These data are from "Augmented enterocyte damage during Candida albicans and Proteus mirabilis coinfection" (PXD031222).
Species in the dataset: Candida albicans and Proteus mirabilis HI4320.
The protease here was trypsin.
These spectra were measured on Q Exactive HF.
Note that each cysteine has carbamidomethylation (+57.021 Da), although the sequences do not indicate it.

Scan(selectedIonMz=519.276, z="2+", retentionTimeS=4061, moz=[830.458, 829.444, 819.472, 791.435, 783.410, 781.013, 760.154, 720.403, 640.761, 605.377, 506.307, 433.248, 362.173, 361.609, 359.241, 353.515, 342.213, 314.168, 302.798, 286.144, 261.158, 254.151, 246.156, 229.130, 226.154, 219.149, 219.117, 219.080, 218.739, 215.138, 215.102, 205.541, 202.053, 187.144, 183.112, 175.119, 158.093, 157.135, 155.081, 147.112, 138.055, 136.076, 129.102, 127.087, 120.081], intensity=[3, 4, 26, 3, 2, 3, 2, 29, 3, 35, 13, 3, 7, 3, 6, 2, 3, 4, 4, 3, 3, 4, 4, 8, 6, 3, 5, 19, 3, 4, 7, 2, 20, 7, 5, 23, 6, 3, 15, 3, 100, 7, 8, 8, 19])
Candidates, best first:
* AM(ox)VDVFLAR [very strong]
PTMs: oxidation on M2 | Molecular formula: C46H76N12O13S | Intensity explained: 51% | Source protein: Serine hydroxymethyltransferase (glyA, B4EZV5) | Residues: 297-305 | Observed mass: 1036.537 Da
Ions assigned: y5 (605.38); y6 (720.40); y7 (819.47); y1 (175.12); F immonium (120.08); b2 (219.08); b2-CH4SO (155.08); y4 (506.31); y2-NH3 (229.13); int VD (215.10); int DVF (362.17); y3 (359.24); y1-NH3 (158.09); b3-CH4SO (254.15); y2 (246.16); int FL (261.16); y3-NH3 (342.21)